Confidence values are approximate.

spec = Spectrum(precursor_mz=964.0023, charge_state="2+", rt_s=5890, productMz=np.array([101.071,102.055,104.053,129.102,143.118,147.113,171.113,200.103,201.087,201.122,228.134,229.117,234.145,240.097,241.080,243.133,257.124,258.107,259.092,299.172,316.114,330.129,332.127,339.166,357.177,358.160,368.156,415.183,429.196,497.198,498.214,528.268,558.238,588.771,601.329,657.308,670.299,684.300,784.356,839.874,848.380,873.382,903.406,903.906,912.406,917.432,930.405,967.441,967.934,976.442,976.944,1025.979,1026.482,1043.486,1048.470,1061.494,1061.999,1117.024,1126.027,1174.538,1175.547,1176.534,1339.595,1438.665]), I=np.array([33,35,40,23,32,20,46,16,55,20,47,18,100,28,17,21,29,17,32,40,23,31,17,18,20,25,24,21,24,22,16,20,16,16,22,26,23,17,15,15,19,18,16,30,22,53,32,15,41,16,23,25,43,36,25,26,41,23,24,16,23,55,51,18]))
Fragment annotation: 101.07 [imm Q]; 102.06 [imm E]; 243.13 [b2]; 601.33 [y5]
Leading candidate: LEELLLEASQEAPRDTL
Assignment confidence: toss-up, 60%
Alternatives: none of these - toss-up, 40%

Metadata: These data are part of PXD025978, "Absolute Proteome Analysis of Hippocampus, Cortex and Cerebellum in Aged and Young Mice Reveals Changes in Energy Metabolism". The sample was prepared from Mus musculus. Sample details: strain: C57BL/10J; extract: SDS lysate, MED FASP LysC and trypsin digest. Protein cleavage by trypsin. Instrument: Q Exactive HF; fragmentation: HCD.